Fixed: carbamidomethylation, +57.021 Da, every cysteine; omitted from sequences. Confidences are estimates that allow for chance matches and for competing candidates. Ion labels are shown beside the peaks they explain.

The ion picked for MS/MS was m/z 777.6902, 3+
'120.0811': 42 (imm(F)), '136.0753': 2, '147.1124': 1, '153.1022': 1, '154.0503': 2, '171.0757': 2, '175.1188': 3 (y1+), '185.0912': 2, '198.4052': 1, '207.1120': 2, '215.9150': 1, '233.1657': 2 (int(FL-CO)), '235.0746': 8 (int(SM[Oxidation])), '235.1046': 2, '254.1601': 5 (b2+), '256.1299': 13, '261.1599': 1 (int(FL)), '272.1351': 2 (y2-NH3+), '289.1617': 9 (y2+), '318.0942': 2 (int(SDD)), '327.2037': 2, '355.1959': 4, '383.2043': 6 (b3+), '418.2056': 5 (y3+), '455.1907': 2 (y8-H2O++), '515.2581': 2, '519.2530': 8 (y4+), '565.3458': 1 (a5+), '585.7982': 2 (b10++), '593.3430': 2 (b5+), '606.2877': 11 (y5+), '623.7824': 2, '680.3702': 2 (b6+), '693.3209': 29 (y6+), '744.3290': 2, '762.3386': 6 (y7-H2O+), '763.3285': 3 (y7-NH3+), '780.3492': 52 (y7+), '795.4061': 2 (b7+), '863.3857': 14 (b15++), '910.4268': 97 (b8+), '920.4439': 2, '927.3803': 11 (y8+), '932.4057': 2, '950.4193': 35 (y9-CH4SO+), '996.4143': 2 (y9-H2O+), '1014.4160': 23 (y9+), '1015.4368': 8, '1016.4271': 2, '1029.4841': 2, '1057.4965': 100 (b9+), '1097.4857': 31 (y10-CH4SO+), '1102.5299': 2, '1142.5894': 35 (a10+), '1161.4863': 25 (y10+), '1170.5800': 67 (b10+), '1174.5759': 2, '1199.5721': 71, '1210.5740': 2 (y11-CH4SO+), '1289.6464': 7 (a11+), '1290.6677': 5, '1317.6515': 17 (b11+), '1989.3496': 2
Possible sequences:
#1 RPEPLSDDFLFSM[Oxidation]SSSTENR	0.99
Molecular formula: C98H151N27O37S; Share of listed intensity explained: 83%; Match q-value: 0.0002; Measured neutral mass: 2330.049 Da; Order not fixed by the main ion series: R1-P2, P4-L5

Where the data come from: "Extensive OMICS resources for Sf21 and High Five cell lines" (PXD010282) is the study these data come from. Species in the dataset: Spodoptera frugiperda and Trichoplusia ni. The sample: strain: High Five; material: cells; extract: tryptic peptides, high pH reversed-phase prefractionated; method: MaxQuant Andromeda peak list, HCD FTMS. Protein cleavage by trypsin. The software merged each recognised isotope cluster into one peak at charge 1.